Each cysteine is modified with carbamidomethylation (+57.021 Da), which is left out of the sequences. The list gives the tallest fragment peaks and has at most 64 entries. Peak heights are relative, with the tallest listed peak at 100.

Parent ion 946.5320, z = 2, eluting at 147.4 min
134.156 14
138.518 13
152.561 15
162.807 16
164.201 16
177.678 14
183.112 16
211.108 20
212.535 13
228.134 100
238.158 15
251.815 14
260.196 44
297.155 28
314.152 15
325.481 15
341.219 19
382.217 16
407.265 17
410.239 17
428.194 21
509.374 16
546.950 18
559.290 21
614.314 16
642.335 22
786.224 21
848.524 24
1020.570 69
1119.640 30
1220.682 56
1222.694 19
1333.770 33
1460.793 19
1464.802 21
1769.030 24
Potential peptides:
1) INLSMLTVGDGVTLAFKL [0.99]
PTMs: none
Calculated mass: 1891.0489 Da
Explained intensity: 54%
Source protein: Catechol-O-methyltransferase domain containing 1 (COMTD1, A0A671WL19)
Location: 240-257
Protein's organism: Sparus aurata
Residues the ladder does not order: I1-N2, G9-D10, G11-A15, K17-L18
Labelled peaks:
134.156 14 ?
138.518 13 ?
152.561 15 ?
162.807 16 ?
164.201 16 ?
177.678 14 ?
183.112 16 ?
211.108 20 b2-NH3
212.535 13 ?
228.134 100 b2
238.158 15 ?
251.815 14 ?
260.196 44 y2
297.155 28 ?
314.152 15 ?
325.481 15 ?
341.219 19 b3
382.217 16 ?
407.265 17 y3
410.239 17 b4-H2O
428.194 21 ?
509.374 16 ?
546.950 18 ?
559.290 21 b5
614.314 16 ?
642.335 22 ?
786.224 21 ?
848.524 24 y8
1020.570 69 y10
1119.640 30 y11
1220.682 56 y12
1222.694 19 ?
1333.770 33 y13
1460.793 19 ?
1464.802 21 y14
1769.030 24 ?

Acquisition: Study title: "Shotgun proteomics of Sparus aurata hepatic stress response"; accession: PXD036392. Origin (species): Sparus aurata. Conditions of this sample: material: liver; trial: overcrowding; time: 54 days. Digestion was done with trypsin. Measurements were performed with Q Exactive as the instrument.